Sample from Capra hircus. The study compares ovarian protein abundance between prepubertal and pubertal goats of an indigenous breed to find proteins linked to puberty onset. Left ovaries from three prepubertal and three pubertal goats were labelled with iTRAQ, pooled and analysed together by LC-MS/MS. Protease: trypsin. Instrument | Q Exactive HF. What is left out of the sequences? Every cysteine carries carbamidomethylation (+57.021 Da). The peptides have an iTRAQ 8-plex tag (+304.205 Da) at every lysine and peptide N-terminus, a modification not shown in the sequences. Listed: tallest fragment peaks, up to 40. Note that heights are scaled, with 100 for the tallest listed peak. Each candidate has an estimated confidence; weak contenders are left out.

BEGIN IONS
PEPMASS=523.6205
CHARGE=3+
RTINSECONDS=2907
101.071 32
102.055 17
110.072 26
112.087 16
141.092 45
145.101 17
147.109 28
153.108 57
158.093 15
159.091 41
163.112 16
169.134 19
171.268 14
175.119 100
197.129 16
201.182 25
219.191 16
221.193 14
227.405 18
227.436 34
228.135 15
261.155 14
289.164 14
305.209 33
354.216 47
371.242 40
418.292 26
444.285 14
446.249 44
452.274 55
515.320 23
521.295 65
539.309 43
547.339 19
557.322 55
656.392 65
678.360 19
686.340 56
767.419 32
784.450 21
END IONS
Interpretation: FSM(+15.99)VQVWPVR (99%)
Modifications: oxidation on M3
Molecular formula: C66[13C]7H113N18[15N]O17S
Monoisotopic mass: 1567.8488 Da
Bond coverage: 8 of 9
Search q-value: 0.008
Order not shown by the fragments: P8-V9
Peak assignments:
- y1 +R, 175.119
- y3 +PV, 371.242
- y4 +W, 557.322
- y5 +V, 656.392
- y6 +Q, 784.450
- b1 +F, 452.274
- b2 +S, 539.309
- b3 +M(+15.99), 686.340
- y1-NH3, 158.093
- y3-NH3, 354.216
- b2-H2O, 521.295
- b4-H2O, 767.419
- internal PV-CO, 169.134
- internal PV, 197.129
- internal VQ, 228.135
- immonium Q, 101.071
- immonium R-NH3, 112.087
- immonium W, 159.091